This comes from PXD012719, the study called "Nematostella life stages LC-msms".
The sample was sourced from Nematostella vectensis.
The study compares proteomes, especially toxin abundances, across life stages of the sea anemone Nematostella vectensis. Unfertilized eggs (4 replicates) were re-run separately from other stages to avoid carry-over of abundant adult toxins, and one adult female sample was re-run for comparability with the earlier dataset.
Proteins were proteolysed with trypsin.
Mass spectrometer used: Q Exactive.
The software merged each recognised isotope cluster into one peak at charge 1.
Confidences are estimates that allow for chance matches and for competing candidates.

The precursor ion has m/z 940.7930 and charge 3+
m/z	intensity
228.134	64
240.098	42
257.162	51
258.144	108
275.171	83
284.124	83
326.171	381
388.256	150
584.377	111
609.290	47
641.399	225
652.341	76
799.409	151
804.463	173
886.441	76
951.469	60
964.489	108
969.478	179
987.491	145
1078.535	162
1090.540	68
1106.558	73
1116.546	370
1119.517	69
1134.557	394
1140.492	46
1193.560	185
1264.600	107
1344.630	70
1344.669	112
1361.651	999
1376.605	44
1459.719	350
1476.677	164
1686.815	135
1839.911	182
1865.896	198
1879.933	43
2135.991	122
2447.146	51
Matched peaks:
275.171: y2 +QK
388.256: y3 +L
584.377: y5 +PV
641.399: y6 +G
804.463: y7 +Y
964.489: y8 +C(+57.02)
1078.535: y9 +N
1193.560: y10 +D
1264.600: y11 +A
1361.651: y12 +P
1476.677: y13 +D
1686.815: y15 +PL
228.134: b3 +AGV
652.341: b7
799.409: b8 +F
886.441: b9 +S
987.491: b10 +T
1134.557: b11 +F
1459.719: b14 +PLD
257.162: y2-H2O
258.144: y2-NH3
1344.630: y12-NH3
969.478: b10-H2O
1116.546: b11-H2O
1106.558: a11
284.124: int. DPA
326.171: int. PLD
609.290: int. PLDPAD
Sequence: AGVISSHFSTFPLDPADNC(+57.02)YGPVLQK, probability 0.99
Modifications: carbamidomethylation on C19
Calculated mass: 2819.3589 Da
Precursor mass error: -0.6 ppm
Bond coverage: 17 of 25
Taxon: Nematostella vectensis
Precursor neutral mass: 2819.357 Da
Residues whose order the peaks leave open: A1-V3, I4-H7, P12-L13, P22-V23, Q25-K26